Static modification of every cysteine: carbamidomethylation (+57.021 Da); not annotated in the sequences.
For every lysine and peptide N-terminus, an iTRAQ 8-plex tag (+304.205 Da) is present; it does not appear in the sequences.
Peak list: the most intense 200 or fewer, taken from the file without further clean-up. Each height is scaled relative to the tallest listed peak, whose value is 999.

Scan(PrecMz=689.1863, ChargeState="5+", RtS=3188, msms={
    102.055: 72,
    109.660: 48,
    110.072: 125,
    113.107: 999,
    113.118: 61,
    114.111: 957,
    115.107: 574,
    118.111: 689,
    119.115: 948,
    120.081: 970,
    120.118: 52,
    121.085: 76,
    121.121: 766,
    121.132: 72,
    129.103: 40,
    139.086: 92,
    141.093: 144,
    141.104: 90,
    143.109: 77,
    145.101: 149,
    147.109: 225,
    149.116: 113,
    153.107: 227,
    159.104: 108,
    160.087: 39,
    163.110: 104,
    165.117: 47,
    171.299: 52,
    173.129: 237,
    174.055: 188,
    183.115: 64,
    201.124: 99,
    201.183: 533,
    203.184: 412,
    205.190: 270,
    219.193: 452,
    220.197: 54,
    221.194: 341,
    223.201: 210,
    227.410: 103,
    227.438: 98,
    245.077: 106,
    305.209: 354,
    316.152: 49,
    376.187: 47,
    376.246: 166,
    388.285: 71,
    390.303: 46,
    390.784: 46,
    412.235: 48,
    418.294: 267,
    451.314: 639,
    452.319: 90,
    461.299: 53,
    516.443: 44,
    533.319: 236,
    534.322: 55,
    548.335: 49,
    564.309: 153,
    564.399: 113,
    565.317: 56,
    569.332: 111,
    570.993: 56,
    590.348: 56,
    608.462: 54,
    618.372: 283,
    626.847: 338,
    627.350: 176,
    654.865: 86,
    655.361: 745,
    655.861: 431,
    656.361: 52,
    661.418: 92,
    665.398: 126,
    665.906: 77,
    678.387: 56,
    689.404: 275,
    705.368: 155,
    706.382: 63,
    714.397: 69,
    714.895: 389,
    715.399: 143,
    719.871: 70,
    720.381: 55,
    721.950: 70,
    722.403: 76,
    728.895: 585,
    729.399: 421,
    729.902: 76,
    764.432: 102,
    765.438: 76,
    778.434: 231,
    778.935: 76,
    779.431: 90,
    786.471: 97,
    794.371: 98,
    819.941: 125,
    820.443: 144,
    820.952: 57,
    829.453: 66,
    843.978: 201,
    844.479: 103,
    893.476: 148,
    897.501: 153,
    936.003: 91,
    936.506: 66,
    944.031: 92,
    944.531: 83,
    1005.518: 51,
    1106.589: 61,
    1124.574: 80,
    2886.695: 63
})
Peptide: IDGDKDGFVTVDELKDW[Dioxidation]IK
How sure: good
Other candidates: none
Mods: dioxidation on W17; Elemental formula: C127[13C]28H249N35[15N]4O47; Calculated mass: 3440.9114 Da; Precursor mass error: -4.7 ppm; Explained intensity: 56%; Backbone bonds with an ion: 16 of 18; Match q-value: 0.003
What each peak is: 102.055 -> immonium E, 113.107 -> reporter ion, 113.118 -> reporter ion, 114.111 -> reporter ion, 115.107 -> reporter ion, 118.111 -> reporter ion, 119.115 -> reporter ion, 120.118 -> reporter ion, 121.121 -> reporter ion, 305.209 -> tag ion, 390.303 -> a1, 418.294 -> b1, 451.314 -> y1, 452.319 -> y1 13C, 533.319 -> b2, 534.322 -> b2 13C, 564.399 -> y2, 569.332 -> b5^2, 590.348 -> b3, 626.847 -> b6^2, 627.350 -> b6^2 13C, 655.361 -> b7^2, 655.861 -> b7^2 13C, 656.361 -> b7^2 13C2, 661.418 -> internal LKD, 665.398 -> y5^2, 705.368 -> b4, 720.381 -> internal DGDK, 721.950 -> y6^2, 728.895 -> b8^2, 729.399 -> b8^2 13C, 729.902 -> b8^2 13C2, 778.434 -> b9^2, 778.935 -> b9^2 13C, 779.431 -> b9^2 13C2, 786.471 -> y7^2, 819.941 -> b10-H2O^2, 820.443 -> b10-NH3^2, 843.978 -> y8^2, 844.479 -> y8^2 13C, 897.501 -> y4, 936.003 -> b12^2, 936.506 -> b12^2 13C, 944.031 -> y10^2, 944.531 -> y10^2 13C

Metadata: Source species: Capra hircus. Sample details: strain: Anhui white goat; material: ovary; itraq mix: prepubertal and pubertal ovaries. Protease: trypsin. Source instrument: Q Exactive HF.